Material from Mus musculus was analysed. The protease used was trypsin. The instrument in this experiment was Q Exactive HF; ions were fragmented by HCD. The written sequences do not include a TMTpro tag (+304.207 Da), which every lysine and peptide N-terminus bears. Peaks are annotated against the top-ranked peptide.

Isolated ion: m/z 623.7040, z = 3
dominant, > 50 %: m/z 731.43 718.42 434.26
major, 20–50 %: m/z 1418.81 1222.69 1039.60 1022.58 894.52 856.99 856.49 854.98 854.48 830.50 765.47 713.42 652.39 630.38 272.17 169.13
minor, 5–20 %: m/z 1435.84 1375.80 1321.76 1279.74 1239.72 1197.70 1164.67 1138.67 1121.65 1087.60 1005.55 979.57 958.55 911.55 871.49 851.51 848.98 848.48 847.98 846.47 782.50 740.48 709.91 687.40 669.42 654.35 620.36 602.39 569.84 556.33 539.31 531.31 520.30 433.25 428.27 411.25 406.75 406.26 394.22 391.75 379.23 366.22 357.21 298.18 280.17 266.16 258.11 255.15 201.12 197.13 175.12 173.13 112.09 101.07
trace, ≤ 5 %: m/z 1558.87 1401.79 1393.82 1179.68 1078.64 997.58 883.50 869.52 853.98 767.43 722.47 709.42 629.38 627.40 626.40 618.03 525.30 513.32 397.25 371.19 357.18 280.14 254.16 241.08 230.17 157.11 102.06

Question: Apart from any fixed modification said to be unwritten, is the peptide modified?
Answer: No reportable modification.

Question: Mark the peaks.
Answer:
175.12 → y1 +R
272.17 → y2 +P
428.27 → y3 +R
556.33 → y4 +Q
669.42 → y5 +L
782.50 → y6 +I
391.75 → y6^2
911.55 → y7 +E
1039.60 → y8 +Q
520.30 → y8^2
1138.67 → y9 +V
569.84 → y9^2
1239.72 → y10 +T
620.36 → y10^2
1435.84 → y12 +PV
718.42 → y12^2
434.26 → b1 +E
531.31 → b2 +P
630.38 → b3 +V
731.43 → b4 +T
830.50 → b5 +V
958.55 → b6 +Q
1087.60 → b7 +E
157.11 → y1-H2O
254.16 → y2-H2O
255.15 → y2-NH3
411.25 → y3-NH3
539.31 → y4-NH3
652.39 → y5-NH3
765.47 → y6-NH3
894.52 → y7-NH3
1022.58 → y8-NH3
1121.65 → y9-NH3
1222.69 → y10-NH3
1321.76 → y11-NH3
1418.81 → y12-NH3
709.42 → y12-H2O^2
709.91 → y12-NH3^2
713.42 → b4-H2O
406.26 → a1
602.39 → a3
618.03 → prec-NH3^3
169.13 → int. PV-CO
173.13 → int. VT-CO
197.13 → int. PV
201.12 → int. VT
258.11 → int. QE
280.17 → int. PVT-H2O
298.18 → int. PVT
357.18 → int. VQE
371.19 → int. QEI
397.25 → int. PVTV
525.30 → int. PVTVQ
654.35 → int. PVTVQE
101.07 → Q immonium
102.06 → E immonium
112.09 → R-NH3 immonium

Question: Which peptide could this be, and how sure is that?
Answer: EPVTVQEILQRPR
Probability: 99%
Could also be: nothing close

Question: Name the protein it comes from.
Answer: Myosin-binding protein C, cardiac-type (Mybpc3, O70468), residues 956 to 968.

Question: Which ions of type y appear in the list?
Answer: y1, y2, y3, y4, y5, y6, y7, y8, y9, y10 and y12.